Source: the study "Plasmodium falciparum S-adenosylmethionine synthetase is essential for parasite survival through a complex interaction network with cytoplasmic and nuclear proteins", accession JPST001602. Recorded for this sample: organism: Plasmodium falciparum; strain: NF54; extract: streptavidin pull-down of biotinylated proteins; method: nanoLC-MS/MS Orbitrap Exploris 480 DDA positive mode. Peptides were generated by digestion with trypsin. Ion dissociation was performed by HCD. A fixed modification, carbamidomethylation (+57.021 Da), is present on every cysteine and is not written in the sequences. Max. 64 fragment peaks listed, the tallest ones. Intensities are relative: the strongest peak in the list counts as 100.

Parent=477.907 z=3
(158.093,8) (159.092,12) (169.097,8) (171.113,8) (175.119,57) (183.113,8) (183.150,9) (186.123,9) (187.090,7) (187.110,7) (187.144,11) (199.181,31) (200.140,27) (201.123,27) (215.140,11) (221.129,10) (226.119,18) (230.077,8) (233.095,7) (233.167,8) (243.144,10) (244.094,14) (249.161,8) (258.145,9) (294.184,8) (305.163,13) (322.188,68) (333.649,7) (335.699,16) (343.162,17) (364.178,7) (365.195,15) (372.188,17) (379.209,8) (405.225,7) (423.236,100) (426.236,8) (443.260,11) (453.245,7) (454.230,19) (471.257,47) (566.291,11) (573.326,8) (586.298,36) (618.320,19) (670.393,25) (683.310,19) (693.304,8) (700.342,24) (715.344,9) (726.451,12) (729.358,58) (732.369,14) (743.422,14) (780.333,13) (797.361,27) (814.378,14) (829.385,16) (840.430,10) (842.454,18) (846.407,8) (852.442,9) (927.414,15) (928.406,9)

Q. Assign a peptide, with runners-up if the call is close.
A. KNEVFNNYTFR
Certainty: near certain, 99%

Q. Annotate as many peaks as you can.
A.
423.236  y3
322.188  y2
175.119  y1
471.257  b4
586.298  y4
797.361  y6-NH3
700.342  y5
683.310  y5-NH3
618.320  b5
454.230  b4-NH3
226.119  b2-NH3
372.188  b3
343.162  internal NEV
829.385  b7-NH3
244.094  internal NE
814.378  y6
732.369  b6
305.163  y2-NH3
443.260  a4
243.144  b2
715.344  b6-NH3
846.407  b7
158.093  y1-NH3
453.245  b4-H2O
405.225  y3-H2O

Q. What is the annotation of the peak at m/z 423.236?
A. Peak m/z 423.236 -> y3: the last 3 residues (TFR), charge 1+.

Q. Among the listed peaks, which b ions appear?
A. b2, b3, b4, b5, b6 and b7.